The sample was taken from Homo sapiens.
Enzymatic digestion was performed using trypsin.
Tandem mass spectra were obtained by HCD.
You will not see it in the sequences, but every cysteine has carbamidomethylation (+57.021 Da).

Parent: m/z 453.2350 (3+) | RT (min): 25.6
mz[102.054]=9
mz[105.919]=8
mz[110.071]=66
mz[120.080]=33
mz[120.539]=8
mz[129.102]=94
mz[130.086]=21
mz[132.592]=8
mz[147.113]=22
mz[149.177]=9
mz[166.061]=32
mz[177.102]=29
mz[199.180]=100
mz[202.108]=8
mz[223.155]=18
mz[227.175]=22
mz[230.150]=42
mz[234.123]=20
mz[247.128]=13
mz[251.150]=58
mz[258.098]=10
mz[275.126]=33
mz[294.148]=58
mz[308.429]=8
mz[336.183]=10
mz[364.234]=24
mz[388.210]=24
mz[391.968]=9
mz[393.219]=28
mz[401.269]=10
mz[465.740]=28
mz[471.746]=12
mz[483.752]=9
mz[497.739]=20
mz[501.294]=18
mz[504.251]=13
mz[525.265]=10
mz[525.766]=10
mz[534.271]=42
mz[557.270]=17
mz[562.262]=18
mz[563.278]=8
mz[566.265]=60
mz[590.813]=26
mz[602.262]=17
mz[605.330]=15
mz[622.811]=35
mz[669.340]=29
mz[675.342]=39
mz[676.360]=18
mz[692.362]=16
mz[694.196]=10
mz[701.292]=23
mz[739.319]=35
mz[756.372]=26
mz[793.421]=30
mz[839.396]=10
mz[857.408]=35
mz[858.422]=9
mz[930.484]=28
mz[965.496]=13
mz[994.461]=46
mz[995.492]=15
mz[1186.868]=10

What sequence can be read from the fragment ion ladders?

Converting the precursor at m/z 453.2350 (3+) to neutral mass gives 1356.683 Da.

Beginning at water plus a proton (19.018), read the y ions from the C-terminus:
y1 147.113: +128.095 = K
y2 294.148: +147.035 = M(+15.99)
y3 393.219: +99.071 = V
y5 669.340: +276.121 = tentatively E + F, order unknown
y6 756.372: +87.032 = S
y7 857.408: +101.036 = T
y8 994.461: +137.053 = H
Step from the last y ion to MH+: 363.23 = an open gap

In the b series, reading runs from the N-terminus and begins at a proton (1.007):
b2 227.175: +226.168 = maybe L/I + L/I
b3 364.234: +137.059 = H
b4 501.294: +137.060 = H
b ion 965.496: +464.202 = an open gap
Interval from the last b ion to the full peptide (MH+ less H2O): 374.18 = an open gap

That gives <226.168>HHTS<276.121>VM[+15.9949]K; these steps do not settle the rest.

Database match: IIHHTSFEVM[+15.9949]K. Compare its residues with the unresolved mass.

II weighs 226.168, for the gap of 226.168.
FE weighs 276.111, for the gap of 276.121.
Total: 1356.686 Da calculated, 1356.683 Da from the precursor.

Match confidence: almost certain, 99%
Explained peaks:
* 102.054 = imm. E
* 110.071 = imm. H
* 120.080 = imm. F
* 129.102 = y1-18
* 130.086 = y1-17
* 147.113 = y1
* 199.180 = a2
* 227.175 = b2
* 230.150 = y2-64
* 247.128 = int HH-28
* 251.150 = b4^2
* 275.126 = int HH
* 294.148 = y2
* 336.183 = b6-18^2
* 364.234 = b3
* 388.210 = int IHH
* 393.219 = y3
* 465.740 = y8-64^2
* 497.739 = y8^2
* 501.294 = b4
* 504.251 = y4-18
* 534.271 = y9-64^2
* 557.270 = y9-18^2
* 566.265 = y9^2
* 590.813 = y10-64^2
* 605.330 = y5-64
* 622.811 = y10^2
* 669.340 = y5
* 692.362 = y6-64
* 739.319 = y6-17
* 756.372 = y6
* 839.396 = y7-18
* 857.408 = y7
* 965.496 = b8
* 994.461 = y8